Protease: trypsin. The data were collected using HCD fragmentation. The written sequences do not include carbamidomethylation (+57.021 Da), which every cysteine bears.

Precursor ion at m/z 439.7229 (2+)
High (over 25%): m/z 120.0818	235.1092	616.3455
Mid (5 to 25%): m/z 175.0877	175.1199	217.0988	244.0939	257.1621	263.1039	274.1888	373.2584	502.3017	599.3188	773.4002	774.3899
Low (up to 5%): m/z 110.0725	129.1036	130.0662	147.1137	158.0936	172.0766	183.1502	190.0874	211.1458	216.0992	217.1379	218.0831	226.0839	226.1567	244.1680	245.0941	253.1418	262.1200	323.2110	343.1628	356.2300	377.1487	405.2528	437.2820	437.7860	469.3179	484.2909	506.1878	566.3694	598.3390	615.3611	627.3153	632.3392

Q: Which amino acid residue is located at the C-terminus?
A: Residue: arginine (R).

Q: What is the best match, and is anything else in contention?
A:
1) DFNQ(+0.98)VVR, 0.99

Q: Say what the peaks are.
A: a2 at 235.1092, y5 at 616.3455, Imm-F at 120.0818, y4 at 502.3017, y3 at 373.2584, y5-NH3 at 599.3188, y1 at 175.1199, y2 at 274.1888, b2 at 263.1039, int NQ(+0.98) at 244.0939, y2-NH3 at 257.1621, int NQ(+0.98)V at 343.1628, y4-H2O at 484.2909, b2-H2O at 245.0941, y1-NH3 at 158.0936, b3 at 377.1487, int FN at 262.1200, b4 at 506.1878, y3-NH3 at 356.2300, int NQ(+0.98)-CO at 216.0992

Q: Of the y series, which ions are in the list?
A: y1, y2, y3, y4 and y5.

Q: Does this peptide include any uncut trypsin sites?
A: Count: 0.

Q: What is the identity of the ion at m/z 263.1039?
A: What appears at m/z 263.1039 is b2, namely the first 2 residues (DF), charge 1+.